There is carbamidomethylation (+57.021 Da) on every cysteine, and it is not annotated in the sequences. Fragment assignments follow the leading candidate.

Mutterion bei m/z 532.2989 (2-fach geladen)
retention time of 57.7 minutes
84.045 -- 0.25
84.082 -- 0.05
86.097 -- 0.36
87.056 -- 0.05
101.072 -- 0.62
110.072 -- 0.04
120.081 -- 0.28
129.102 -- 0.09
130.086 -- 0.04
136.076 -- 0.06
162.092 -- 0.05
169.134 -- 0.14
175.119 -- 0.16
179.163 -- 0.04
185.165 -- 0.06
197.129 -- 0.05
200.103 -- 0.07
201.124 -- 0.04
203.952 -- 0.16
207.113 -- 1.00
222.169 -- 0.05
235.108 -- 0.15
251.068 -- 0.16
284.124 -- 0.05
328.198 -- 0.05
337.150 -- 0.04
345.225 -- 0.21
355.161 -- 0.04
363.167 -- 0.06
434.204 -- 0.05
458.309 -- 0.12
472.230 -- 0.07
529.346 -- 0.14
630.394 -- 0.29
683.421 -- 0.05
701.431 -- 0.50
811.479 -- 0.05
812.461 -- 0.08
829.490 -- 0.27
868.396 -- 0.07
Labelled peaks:
175.119	y1 +R
345.225	y3 +GI
458.309	y4 +I
529.346	y5 +A
630.394	y6 +T
701.431	y7 +A
829.490	y8 +Q
235.108	b2 +SF
363.167	b3 +Q
434.204	b4 +A
328.198	y3-NH3
683.421	y7-H2O
811.479	y8-H2O
812.461	y8-NH3
207.113	a2
200.103	internal QA
84.045	imm(Q-NH3)
86.097	imm(L/I)
101.072	imm(Q)
120.081	imm(F)
Likeliest peptide: SFQATAIGIR - 0.99
Theoretical neutral mass: 1062.5822 Da | Explained intensity: 78% | Bond coverage: 7 of 9 | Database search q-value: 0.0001 | Precursor neutral mass: 1062.583 Da

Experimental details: Enzymatic digestion was performed using trypsin. MS used: Q Exactive.